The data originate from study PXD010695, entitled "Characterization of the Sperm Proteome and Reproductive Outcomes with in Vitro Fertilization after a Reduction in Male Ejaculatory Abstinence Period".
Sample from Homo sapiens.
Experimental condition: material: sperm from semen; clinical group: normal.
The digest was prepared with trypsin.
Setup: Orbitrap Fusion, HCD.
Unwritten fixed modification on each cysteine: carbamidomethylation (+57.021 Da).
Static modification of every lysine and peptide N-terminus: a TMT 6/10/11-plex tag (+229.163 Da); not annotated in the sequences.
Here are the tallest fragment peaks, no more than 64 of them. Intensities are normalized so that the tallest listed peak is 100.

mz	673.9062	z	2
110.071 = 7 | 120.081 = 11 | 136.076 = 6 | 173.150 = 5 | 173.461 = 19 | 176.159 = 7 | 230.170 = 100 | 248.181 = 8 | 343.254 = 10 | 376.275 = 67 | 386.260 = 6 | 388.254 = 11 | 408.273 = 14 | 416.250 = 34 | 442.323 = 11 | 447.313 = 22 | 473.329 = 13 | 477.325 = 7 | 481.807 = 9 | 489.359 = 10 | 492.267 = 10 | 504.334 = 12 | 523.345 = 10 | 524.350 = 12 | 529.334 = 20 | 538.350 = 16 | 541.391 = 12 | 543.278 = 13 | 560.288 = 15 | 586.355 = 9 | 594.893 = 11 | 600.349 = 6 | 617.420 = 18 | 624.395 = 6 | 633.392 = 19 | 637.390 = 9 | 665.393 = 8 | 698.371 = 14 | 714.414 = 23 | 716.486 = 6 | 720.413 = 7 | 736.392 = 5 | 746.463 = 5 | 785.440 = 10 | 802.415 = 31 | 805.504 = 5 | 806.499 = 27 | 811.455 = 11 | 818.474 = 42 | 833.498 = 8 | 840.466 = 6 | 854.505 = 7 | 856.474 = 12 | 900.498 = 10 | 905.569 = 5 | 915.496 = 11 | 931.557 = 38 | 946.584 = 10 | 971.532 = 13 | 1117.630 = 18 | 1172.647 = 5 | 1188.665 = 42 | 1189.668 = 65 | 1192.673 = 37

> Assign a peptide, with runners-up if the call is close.
WLGQWAK (0.99)

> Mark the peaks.
cleaved tag = 230.170, y1 = 376.275, y5 = 818.474, y6 = 931.557, b1 = 416.250, b4 = 714.414, y2 = 447.313, b2 = 529.334, y3 = 633.392, b6 = 971.532, a1 = 388.254, b5 = 900.498, b3 = 586.355, parent-NH3++ = 665.393

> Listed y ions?
y1, y2, y3, y5 and y6.